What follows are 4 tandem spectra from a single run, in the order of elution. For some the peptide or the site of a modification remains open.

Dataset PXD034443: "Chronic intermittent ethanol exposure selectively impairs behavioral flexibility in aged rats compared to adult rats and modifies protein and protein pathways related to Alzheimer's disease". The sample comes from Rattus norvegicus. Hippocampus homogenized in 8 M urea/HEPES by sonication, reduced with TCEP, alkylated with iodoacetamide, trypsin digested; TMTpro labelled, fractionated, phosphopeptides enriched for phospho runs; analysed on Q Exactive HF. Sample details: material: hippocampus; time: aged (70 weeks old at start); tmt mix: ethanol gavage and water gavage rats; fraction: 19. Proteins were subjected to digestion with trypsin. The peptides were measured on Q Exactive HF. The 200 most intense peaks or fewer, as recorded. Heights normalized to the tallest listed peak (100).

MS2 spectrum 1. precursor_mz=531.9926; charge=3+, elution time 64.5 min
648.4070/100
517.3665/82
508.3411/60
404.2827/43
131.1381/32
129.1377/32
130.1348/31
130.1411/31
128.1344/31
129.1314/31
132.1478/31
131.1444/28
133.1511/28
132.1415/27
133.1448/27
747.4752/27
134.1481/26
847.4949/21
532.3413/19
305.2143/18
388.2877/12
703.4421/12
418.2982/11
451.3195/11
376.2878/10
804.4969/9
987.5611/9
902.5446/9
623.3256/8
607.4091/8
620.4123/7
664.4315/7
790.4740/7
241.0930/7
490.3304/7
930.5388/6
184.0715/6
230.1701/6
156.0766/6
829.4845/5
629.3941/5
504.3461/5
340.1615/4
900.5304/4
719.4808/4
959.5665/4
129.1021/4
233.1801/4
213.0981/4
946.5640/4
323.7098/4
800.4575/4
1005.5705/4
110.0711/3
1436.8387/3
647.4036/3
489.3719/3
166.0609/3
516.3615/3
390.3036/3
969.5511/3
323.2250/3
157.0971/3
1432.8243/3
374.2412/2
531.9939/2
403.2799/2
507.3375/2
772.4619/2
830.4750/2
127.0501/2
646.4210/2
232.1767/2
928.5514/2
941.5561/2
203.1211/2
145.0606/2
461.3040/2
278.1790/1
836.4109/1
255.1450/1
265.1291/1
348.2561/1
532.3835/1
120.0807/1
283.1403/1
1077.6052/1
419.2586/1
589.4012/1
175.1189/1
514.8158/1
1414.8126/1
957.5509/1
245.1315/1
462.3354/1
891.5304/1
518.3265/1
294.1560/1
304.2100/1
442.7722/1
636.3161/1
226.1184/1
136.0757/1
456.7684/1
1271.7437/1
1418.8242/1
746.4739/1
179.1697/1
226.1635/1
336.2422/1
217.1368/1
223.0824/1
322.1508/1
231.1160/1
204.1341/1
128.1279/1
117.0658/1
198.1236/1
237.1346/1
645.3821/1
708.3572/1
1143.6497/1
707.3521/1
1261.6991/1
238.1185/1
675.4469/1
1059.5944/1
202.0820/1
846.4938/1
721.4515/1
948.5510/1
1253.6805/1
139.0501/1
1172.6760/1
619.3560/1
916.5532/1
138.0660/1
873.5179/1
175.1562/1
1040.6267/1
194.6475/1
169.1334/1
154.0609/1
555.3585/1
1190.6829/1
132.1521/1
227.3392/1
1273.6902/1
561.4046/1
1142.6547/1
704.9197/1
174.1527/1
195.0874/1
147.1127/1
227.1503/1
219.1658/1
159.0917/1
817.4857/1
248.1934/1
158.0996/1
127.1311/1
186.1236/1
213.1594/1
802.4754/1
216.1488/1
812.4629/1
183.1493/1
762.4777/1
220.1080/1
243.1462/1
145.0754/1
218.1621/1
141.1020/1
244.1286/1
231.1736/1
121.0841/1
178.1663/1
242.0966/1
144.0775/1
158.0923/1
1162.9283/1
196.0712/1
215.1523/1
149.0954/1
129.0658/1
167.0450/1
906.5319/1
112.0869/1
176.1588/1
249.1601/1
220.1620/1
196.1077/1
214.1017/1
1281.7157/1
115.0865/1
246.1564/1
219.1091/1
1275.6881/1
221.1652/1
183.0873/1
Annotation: no ion series assigned
Candidate: no reliable match
Observed mass: 1592.956 Da

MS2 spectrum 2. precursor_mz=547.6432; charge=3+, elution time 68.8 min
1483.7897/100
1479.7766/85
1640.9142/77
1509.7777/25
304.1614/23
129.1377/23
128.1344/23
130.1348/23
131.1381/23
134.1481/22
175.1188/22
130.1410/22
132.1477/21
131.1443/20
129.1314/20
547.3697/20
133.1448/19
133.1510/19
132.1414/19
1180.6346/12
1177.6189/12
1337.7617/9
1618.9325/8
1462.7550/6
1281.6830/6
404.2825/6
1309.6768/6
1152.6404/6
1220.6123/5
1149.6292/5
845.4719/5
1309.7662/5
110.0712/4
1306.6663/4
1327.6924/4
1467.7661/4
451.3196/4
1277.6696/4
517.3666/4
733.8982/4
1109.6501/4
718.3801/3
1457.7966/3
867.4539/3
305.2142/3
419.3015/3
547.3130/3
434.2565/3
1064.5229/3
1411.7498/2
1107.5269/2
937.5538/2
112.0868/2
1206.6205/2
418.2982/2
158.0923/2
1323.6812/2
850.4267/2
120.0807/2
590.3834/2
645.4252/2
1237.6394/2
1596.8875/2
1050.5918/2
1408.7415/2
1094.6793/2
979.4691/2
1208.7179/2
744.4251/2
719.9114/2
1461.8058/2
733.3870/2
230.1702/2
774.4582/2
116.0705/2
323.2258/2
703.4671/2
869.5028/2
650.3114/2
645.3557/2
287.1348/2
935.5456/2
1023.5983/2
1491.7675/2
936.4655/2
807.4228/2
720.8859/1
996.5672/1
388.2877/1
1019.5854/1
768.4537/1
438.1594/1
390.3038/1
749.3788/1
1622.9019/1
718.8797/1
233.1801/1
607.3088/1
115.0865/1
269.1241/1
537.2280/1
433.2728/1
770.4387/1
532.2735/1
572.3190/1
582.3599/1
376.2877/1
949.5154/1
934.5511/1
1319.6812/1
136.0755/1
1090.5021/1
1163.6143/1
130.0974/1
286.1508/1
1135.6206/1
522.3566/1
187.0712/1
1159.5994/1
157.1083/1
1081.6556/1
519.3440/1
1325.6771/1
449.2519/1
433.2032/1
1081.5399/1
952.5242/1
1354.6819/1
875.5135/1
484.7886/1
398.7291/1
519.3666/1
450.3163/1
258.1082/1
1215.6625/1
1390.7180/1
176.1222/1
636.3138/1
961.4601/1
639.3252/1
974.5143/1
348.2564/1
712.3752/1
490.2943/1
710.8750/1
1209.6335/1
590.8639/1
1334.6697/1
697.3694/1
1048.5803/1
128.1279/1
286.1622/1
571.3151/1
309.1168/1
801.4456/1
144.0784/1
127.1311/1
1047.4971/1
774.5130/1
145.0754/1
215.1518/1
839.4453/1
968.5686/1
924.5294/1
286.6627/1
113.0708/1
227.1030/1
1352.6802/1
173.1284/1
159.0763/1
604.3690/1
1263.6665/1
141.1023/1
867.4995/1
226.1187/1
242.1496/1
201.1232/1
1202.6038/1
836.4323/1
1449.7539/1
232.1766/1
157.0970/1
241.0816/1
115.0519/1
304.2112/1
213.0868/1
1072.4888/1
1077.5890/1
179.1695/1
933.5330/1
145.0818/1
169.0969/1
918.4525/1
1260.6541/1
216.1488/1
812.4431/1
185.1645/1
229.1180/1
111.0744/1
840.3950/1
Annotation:
y1 +R	175.1188
y2 +E	304.1614
y3 +E	433.2032
y4 +V	532.2735
y5 +L	645.3557
y6 +V	744.4251
y7 +T	845.4719
y10 +LQE[Cation:Na]	1237.6394
b1 +[TMTpro]-V	404.2825
b2 +L	517.3666
b3 +Q	645.4252
b6 +E[Cation:Na]TV	996.5672
b7 +L	1109.6501
b8 +V	1208.7179
b9 +E	1337.7617
y1-H2O	157.1083
y1-NH3	158.0923
y2-H2O	286.1508
y2-NH3	287.1348
y8-NH3	979.4691
y9-NH3	1107.5269
y10-NH3	1220.6123
a1	376.2877
a6	968.5686
a7	1081.6556
a9	1309.7662
precursor	1640.9142
Imm-R-NH3	112.0868
cleaved tag	305.2142
tag reporter	127.1311
tag reporter	128.1279
tag reporter	128.1344
tag reporter	129.1314
tag reporter	129.1377
tag reporter	130.1348
tag reporter	130.1410
tag reporter	131.1381
tag reporter	131.1443
tag reporter	132.1414
tag reporter	132.1477
tag reporter	133.1448
tag reporter	133.1510
tag reporter	134.1481
y1 isotope	176.1222
Candidate: [TMTpro]-VLQETVLVEER + a sodium ion in place of a proton (+21.982 Da) (site open)
Assignment confidence: fairly confident, 90%
Could also be: none found
Observed mass: 1639.908 Da

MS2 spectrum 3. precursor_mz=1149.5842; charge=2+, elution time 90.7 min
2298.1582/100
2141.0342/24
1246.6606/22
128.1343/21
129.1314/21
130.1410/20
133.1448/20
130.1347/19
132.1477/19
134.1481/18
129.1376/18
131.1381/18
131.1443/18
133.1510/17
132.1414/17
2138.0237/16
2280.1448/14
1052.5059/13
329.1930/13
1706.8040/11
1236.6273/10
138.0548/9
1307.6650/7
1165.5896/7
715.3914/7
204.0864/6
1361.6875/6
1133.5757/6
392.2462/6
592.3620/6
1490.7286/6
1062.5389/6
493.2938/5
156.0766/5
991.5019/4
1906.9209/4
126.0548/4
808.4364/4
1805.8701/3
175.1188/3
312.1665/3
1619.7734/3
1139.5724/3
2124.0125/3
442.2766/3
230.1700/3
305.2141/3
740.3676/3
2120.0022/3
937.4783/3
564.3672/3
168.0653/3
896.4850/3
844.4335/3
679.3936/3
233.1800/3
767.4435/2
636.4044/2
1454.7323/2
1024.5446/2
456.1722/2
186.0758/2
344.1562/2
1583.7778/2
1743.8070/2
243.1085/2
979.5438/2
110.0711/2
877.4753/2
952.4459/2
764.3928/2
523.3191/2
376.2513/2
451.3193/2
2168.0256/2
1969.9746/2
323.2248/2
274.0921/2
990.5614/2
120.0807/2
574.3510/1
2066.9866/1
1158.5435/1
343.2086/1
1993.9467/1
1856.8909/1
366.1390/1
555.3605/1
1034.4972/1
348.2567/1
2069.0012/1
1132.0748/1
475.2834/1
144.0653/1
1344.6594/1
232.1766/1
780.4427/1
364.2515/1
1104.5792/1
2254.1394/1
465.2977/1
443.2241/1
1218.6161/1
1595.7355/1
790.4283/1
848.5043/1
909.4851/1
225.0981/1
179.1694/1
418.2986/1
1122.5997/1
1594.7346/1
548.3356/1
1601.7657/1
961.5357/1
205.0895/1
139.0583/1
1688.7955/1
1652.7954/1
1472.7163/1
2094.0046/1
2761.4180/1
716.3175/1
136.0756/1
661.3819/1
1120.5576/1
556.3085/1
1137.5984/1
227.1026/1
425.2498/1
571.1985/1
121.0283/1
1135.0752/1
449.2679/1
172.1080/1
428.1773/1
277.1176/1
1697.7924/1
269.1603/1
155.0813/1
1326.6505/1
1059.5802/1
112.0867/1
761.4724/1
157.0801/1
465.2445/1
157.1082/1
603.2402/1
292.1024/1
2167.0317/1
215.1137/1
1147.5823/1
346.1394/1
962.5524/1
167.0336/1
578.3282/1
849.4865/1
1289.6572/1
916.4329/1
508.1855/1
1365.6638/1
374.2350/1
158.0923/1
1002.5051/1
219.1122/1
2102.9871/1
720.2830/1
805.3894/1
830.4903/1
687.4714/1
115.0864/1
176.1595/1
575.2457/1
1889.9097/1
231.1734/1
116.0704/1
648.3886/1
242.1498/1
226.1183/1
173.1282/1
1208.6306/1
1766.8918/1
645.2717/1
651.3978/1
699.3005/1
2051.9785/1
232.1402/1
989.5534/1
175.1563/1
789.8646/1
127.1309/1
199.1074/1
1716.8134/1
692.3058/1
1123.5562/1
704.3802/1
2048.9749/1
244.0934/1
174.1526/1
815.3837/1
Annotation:
y1 +R	175.1188
y2 +G	232.1402
y3 +P	329.1930
y4 +I	442.2766
y5 +I	555.3605
y6 +C[Carbamidomethyl]	715.3914
y7 +E	844.4335
y8 +F	991.5019
y9 +A	1062.5389
y10 +A	1133.5757
y11 +L	1246.6606
y12 +D	1361.6875
y13 +E	1490.7286
y14 +E	1619.7734
y15 +S	1706.8040
y16 +V	1805.8701
y17 +T	1906.9209
b1 +[TMTpro]-S	392.2462
b2 +T	493.2938
b3 +V	592.3620
b4 +S	679.3936
b5 +E	808.4364
b6 +E	937.4783
b7 +D	1052.5059
b8 +L	1165.5896
b9 +A	1236.6273
b10 +A	1307.6650
b11 +F	1454.7323
b12 +E	1583.7778
b13 +C[Carbamidomethyl]	1743.8070
b14 +I	1856.8909
b15 +I	1969.9746
y1-H2O	157.1082
y1-NH3	158.0923
y2-NH3	215.1137
y3-NH3	312.1665
y4-NH3	425.2498
y12-NH3	1344.6594
y13-H2O	1472.7163
y14-H2O	1601.7657
y15-H2O	1688.7955
y17-NH3	1889.9097
b2-H2O	475.2834
b3-H2O	574.3510
b4-H2O	661.3819
b5-H2O	790.4283
b7-H2O	1034.4972
b8-H2O	1147.5823
b9-H2O	1218.6161
b10-H2O	1289.6572
a1	364.2515
a2	465.2977
a3	564.3672
a4	651.3978
a5	780.4427
a6	909.4851
a8	1137.5984
a9	1208.6306
precursor	2298.1582
int. PG	155.0813
int. AF	219.1122
int. FE	277.1176
int. AFEC[Carbamidomethyl]	508.1855
Imm-R-NH3	112.0867
Imm-F	120.0807
cleaved tag	305.2141
tag reporter	127.1309
tag reporter	128.1343
tag reporter	129.1314
tag reporter	129.1376
tag reporter	130.1347
tag reporter	130.1410
tag reporter	131.1381
tag reporter	131.1443
tag reporter	132.1414
tag reporter	132.1477
tag reporter	133.1448
tag reporter	133.1510
tag reporter	134.1481
Candidate: [TMTpro]-STVSEEDLAAFEC[Carbamidomethyl]IIPGR
Assignment confidence: confident, 99%
Could also be: none found
Modifications: a TMTpro tag on the N-terminus and carbamidomethylation on C13; Matched intensity: 74%; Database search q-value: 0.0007; Observed mass: 2297.154 Da

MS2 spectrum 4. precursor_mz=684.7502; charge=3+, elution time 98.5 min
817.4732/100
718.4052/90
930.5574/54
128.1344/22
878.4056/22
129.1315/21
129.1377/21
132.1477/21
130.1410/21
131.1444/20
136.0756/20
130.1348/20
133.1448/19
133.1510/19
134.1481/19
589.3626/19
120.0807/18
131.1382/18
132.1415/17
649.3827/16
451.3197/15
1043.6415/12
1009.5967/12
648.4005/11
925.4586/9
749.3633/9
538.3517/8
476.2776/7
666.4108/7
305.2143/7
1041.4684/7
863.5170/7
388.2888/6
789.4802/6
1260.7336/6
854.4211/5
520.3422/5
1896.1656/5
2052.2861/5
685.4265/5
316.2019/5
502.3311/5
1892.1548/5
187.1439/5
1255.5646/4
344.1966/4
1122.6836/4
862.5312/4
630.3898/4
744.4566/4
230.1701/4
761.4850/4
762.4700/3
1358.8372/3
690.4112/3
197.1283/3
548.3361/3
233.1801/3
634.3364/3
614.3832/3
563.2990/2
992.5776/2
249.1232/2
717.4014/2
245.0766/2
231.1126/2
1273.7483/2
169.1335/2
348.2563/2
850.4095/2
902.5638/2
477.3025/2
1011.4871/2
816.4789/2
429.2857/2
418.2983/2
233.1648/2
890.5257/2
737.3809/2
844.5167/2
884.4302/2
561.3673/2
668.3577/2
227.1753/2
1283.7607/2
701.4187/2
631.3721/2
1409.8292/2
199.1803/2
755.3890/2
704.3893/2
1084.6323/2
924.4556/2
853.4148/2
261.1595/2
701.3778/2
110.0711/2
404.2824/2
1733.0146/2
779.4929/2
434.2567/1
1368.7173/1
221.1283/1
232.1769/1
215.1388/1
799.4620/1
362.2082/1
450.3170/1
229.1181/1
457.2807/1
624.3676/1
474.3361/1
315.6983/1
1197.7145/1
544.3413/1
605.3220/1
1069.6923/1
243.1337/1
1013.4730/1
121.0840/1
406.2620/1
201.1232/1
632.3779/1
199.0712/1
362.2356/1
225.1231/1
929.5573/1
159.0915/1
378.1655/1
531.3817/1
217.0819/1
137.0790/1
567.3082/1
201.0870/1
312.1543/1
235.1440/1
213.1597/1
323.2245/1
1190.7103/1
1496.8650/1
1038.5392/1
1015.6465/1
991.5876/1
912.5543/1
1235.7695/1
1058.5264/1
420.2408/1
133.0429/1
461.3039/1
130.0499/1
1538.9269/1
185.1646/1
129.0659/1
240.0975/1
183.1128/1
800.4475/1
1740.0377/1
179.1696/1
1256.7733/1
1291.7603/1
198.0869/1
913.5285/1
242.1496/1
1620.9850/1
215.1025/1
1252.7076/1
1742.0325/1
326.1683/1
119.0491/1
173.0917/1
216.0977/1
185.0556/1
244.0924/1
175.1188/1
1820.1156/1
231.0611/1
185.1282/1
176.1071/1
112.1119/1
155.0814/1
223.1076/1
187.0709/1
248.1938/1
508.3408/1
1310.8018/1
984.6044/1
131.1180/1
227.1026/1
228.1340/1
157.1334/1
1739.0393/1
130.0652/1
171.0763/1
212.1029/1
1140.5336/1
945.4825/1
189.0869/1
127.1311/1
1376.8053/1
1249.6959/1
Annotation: no ion series assigned
Candidate: not identified
Observed mass: 2051.229 Da